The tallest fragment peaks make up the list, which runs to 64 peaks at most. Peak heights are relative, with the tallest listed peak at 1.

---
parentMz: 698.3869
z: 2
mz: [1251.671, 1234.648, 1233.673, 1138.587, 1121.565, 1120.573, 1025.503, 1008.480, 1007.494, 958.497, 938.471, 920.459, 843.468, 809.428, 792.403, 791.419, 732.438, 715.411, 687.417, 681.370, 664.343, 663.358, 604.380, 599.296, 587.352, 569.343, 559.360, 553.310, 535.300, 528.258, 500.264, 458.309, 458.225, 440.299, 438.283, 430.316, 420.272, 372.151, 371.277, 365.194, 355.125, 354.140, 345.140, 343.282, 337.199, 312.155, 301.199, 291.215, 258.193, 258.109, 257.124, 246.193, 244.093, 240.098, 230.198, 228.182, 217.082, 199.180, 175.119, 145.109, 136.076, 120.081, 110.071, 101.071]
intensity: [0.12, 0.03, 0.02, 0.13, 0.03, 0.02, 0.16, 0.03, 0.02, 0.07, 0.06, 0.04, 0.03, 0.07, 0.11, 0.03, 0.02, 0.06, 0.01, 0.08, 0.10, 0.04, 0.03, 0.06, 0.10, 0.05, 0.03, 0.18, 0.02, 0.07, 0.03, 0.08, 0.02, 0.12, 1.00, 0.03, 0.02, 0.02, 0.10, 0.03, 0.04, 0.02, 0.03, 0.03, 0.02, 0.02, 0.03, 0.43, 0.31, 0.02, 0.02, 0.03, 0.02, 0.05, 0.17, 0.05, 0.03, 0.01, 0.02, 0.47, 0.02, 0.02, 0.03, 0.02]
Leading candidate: [iTRAQ4plex]-LLSEQQDFK[iTRAQ4plex] - high
Theoretical neutral mass: 1394.7649 Da
Matched intensity: 87%
Cleavages seen: 8 of 8
Neutral mass: 1394.759 Da
Residues whose order the peaks leave open: none
Peak identities:
291.215: y1
438.283: y2
553.310: y3
681.370: y4
809.428: y5
938.471: y6
1025.503: y7
1138.587: y8
258.193: b1
371.277: b2
458.309: b3
587.352: b4
715.411: b5
843.468: b6
958.497: b7
420.272: y2-H2O
535.300: y3-H2O
663.358: y4-H2O
664.343: y4-NH3
791.419: y5-H2O
792.403: y5-NH3
920.459: y6-H2O
1007.494: y7-H2O
1008.480: y7-NH3
1120.573: y8-H2O
1121.565: y8-NH3
440.299: b3-H2O
569.343: b4-H2O
230.198: a1
343.282: a2
430.316: a3
559.360: a4
687.417: a5
217.082: int(SE)
240.098: int(EQ-H2O)
244.093: int(QD)
257.124: int(QQ)
258.109: int(EQ)
345.140: int(SEQ)
372.151: int(QQD)
458.225: int(LSEQ)
101.071: imm(Q)
120.081: imm(F)
145.109: cleaved tag

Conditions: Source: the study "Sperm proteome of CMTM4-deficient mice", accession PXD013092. Sample: Mus musculus. Recorded for this sample: material: sperm; itraq mix: Cmtm4 knockout and wild type. The proteins had been digested by trypsin. Instrument for these spectra: Q Exactive.